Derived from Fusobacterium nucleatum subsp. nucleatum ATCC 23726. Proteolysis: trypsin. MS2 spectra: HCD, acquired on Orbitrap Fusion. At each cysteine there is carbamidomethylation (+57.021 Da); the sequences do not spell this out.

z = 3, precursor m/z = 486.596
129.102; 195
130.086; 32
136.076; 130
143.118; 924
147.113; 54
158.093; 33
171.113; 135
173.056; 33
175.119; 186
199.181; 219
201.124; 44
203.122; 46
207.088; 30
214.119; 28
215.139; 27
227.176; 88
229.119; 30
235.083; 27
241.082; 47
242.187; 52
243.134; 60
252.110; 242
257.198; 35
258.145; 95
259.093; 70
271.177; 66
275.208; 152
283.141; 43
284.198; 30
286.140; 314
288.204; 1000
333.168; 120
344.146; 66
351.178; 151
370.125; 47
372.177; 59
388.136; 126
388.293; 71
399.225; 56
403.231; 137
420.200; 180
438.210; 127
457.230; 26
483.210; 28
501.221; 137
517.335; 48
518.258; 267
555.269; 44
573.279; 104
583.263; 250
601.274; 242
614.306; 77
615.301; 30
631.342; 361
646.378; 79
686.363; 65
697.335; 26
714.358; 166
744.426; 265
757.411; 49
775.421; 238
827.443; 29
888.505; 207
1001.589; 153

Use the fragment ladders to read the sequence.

Precursor m/z = 486.596, charge = 3+, neutral mass = 1456.766 Da.

y-ion ladder, read starting at the C-terminus, from H2O plus a proton (19.018):
y1 175.119: +156.101 = R
y2 288.204: +113.085 = L/I
y3 403.231: +115.027 = D
y4 518.258: +115.027 = D
y5 631.342: +113.084 = L/I
y6 744.426: +113.084 = L/I
Last y ion to MH+: 713.35 = a gap, left open

b series from the N-terminal end, starting value H+ (1.007):
b2 252.110: +251.103 = a mass that would fit H + N
b3 351.178: +99.068 = V
b4 438.210: +87.032 = S
b5 601.274: +163.064 = Y
b6 714.358: +113.084 = L/I
b7 827.443: +113.085 = L/I

Partial sequence: [251.103 Da]VSYLLLDDLR. L is written for L/I.

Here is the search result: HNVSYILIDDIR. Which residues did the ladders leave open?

- HN: calculated 251.102, observed 251.103
Peptide mass: 1456.767 Da (calculated).

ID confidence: very strong
Ions assigned:
mz,ion
175.119,y1
288.204,y2
403.231,y3
518.258,y4
631.342,y5
744.426,y6
252.110,b2
351.178,b3
438.210,b4
601.274,b5
714.358,b6
827.443,b7
158.093,y1-NH3
271.177,y2-NH3
235.083,b2-NH3
333.168,b3-H2O
420.200,b4-H2O
583.263,b5-H2O
697.335,b6-NH3
573.279,a5
686.363,a6
199.181,int. IL-CO
201.124,int. ID-CO
214.119,int. NV
227.176,int. IL
229.119,int. ID
344.146,int. IDD
457.230,int. LIDD
136.076,imm Y
Apparently also in the isolation window: GIDGILIEEEIKK (3+), giving y1 147.113, b2 171.113, y2 275.208, b3 286.140, y3 388.293, y4 517.335, y5 646.378, y6 775.421, y7 888.505, y8 1001.589